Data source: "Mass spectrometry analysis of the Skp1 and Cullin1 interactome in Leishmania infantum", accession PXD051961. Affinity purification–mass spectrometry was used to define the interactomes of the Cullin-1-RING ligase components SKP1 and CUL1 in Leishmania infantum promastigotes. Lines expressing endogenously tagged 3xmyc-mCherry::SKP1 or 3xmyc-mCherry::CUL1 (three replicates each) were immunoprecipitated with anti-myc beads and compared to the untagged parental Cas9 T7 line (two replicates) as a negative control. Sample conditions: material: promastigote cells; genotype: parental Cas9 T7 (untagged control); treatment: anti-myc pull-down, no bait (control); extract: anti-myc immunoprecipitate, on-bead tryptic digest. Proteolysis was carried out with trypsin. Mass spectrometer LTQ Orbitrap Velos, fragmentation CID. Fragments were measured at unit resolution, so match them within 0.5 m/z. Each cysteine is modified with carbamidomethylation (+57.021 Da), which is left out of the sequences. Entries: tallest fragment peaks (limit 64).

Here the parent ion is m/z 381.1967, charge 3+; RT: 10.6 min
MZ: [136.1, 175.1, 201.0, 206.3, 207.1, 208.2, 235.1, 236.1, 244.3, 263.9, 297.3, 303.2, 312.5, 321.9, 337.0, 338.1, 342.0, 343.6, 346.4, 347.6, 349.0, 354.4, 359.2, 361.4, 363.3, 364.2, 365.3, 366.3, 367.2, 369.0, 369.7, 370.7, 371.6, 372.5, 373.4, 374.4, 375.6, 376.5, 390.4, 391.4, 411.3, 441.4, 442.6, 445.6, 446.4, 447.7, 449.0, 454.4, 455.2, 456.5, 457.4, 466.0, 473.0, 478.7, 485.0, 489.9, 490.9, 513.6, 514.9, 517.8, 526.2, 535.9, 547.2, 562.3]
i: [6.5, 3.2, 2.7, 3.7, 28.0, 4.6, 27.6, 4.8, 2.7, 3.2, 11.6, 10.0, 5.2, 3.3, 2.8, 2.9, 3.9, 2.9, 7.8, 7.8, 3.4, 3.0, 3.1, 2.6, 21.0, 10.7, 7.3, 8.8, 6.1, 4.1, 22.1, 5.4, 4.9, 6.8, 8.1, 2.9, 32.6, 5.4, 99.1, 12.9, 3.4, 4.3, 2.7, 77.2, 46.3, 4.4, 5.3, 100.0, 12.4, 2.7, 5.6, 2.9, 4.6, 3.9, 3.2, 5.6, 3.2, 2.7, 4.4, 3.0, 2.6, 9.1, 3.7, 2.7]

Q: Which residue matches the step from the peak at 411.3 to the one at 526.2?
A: Gap 114.9: aspartate (D), residue mass 115.0.

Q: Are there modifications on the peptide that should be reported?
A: No reportable modification.

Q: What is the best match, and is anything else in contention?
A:
#1 AYQPGVDVHR (99%)

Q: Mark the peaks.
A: immonium Y (136.1), y1 (175.1), a2 (207.1), b2 (235.1), y8 3+ (303.2), b3 (363.3), b7 2+ (366.3), parent-H2O 3+ (375.6), y7 2+ (390.4), y3 (411.3), y8 2+ (454.4), y4 (526.2), y9 2+ (535.9)

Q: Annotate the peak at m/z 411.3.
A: Ion y3 is the peak at m/z 411.3: the last 3 residues (VHR), charge 1+.

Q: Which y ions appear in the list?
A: y1, y3, y4, y7, y8 and y9.

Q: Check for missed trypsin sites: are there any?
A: No missed cleavages.